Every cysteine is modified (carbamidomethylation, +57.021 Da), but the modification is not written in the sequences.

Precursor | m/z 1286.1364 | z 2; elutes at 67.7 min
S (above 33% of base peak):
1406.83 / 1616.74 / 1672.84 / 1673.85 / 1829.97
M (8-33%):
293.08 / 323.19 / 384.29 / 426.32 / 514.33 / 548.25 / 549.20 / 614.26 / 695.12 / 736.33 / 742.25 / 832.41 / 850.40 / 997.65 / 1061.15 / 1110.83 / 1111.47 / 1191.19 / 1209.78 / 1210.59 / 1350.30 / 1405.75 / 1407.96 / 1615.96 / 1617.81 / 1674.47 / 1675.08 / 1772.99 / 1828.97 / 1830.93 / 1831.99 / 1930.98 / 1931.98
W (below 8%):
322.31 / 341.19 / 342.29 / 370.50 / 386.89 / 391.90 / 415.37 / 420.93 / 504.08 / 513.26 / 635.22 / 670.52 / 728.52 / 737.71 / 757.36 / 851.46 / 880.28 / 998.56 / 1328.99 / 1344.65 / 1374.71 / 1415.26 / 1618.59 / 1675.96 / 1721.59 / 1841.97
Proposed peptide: GYYEQTGVGPLPVVLFN(+0.98)GMPFER - 0.90
Molecular formula: C120H175N27O34S
Calculated mass: 2570.2515 Da
Precursor error: +2.6 ppm
Intensity explained: 48%
Bond coverage: 12 of 22
Source protein: UDP-glucose:glycoprotein glucosyltransferase 1 (UGGT1, Q9NYU2)
Position in protein: 621-643
Protein's organism: Homo sapiens
Precursor neutral mass: 2570.258 Da
Order not fixed by the main ion series: G1-Y3, P10-L11, P12-V13, L15-N17, G18-M19, P20-R23
Matched peaks:
- 384.29: b3
- 513.26: b4
- 548.25: y4
- 736.33: y6
- 742.25: b6
- 880.28: b8-H2O
- 1111.47: y9
- 1210.59: y10
- 1344.65: b13-NH3
- 1406.83: y12
- 1407.96: y12 isotope
- 1616.74: y14
- 1617.81: y14 isotope
- 1673.85: y15
- 1772.99: y16
- 1829.97: y17
- 1830.93: y17 isotope
- 1930.98: y18
- 1931.98: y18 isotope

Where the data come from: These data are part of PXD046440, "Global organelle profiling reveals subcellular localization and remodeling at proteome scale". The study covers Homo sapiens and Human coronavirus OC43. Experimental condition: strain: HEK293; material: cells. Proteins were proteolysed with trypsin. Setup: Orbitrap Fusion Lumos, HCD. Fragment tolerance: 0.5 m/z.